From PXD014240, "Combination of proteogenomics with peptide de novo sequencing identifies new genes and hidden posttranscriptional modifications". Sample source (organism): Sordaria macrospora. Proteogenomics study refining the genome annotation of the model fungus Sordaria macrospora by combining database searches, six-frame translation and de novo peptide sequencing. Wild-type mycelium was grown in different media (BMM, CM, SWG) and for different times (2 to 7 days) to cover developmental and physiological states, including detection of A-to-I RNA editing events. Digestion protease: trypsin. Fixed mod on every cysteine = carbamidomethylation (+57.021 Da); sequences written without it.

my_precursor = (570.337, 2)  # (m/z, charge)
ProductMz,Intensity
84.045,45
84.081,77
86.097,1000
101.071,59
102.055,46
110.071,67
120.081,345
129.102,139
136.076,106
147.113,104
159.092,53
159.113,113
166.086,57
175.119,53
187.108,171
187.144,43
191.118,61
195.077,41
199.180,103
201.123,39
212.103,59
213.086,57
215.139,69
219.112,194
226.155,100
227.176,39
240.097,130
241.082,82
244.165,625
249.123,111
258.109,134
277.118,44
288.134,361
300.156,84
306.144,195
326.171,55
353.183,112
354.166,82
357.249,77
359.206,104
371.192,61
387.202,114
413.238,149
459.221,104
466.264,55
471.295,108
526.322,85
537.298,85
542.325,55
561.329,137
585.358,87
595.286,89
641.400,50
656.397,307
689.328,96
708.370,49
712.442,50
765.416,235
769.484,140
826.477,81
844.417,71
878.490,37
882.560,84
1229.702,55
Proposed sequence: QEIIAIDIPK 99%
Modified residues: none | Elemental formula: C52H90N12O16 | Theoretical neutral mass: 1138.6598 Da | Intensity explained: 57% | Bonds covered: 7 of 9 | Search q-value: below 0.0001 | Neutral mass: 1138.659 Da | Order taken from the database: Q1-E2, I6-D7
Interpreted peaks:
- imm E-H2O, 84.045
- imm K-NH3, 84.081
- imm L/I, 86.097
- a1, 101.071
- imm E, 102.055
- y1-H2O, 129.102
- y1, 147.113
- internal-II-CO, 199.180
- y2-H2O, 226.155
- internal-II, 227.176
- b2-H2O, 240.097
- b2-NH3, 241.082
- y2, 244.165
- b2, 258.109
- internal-AID, 300.156
- internal-DIP, 326.171
- b3-H2O, 353.183
- b3-NH3, 354.166
- y3, 357.249
- b3, 371.192
- internal-IAID, 413.238
- b4-H2O, 466.264
- b5-H2O, 537.298
- parent-H2O 2+, 561.329
- y5, 585.358
- y6, 656.397
- b7-H2O, 765.416
- y7, 769.484
- b8-H2O, 878.490
- y8, 882.560